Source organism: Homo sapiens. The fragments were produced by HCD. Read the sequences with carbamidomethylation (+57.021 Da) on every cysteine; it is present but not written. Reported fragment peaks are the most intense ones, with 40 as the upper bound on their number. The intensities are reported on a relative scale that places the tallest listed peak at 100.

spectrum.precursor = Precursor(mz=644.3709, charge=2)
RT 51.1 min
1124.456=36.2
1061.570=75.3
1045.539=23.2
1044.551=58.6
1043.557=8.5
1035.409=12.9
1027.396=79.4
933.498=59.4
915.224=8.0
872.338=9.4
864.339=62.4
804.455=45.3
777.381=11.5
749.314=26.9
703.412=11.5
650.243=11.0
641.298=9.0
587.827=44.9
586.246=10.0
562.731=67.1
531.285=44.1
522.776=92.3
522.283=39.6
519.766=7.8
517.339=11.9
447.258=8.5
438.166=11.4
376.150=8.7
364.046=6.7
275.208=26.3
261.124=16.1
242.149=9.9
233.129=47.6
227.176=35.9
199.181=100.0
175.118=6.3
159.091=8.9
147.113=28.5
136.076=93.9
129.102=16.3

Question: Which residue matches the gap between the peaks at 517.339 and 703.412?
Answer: Here the gap is 186.073, a match for tryptophan (W) with its residue mass of 186.079.

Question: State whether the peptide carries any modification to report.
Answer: Nope.

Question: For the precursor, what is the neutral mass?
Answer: By the relation M = (m/z − 1.00728) × 2, M is 1286.727 Da.

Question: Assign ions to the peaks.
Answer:
147.113	y1
275.208	y2
517.339	y4
703.412	y5
804.455	y6
933.498	y7
1061.570	y8
531.285	y8++
587.827	y9++
227.176	b2
129.102	y1-H2O
1043.557	y8-H2O
1044.551	y8-NH3
522.283	y8-H2O++
522.776	y8-NH3++
199.181	a2
242.149	internal-LQ
159.091	imm W

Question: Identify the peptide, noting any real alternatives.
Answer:
* LLQETWLEKK [99%]

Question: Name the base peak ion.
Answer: The ion a2 accounts for m/z 199.181: the first 2 residues (LL), charge 1+, minus CO.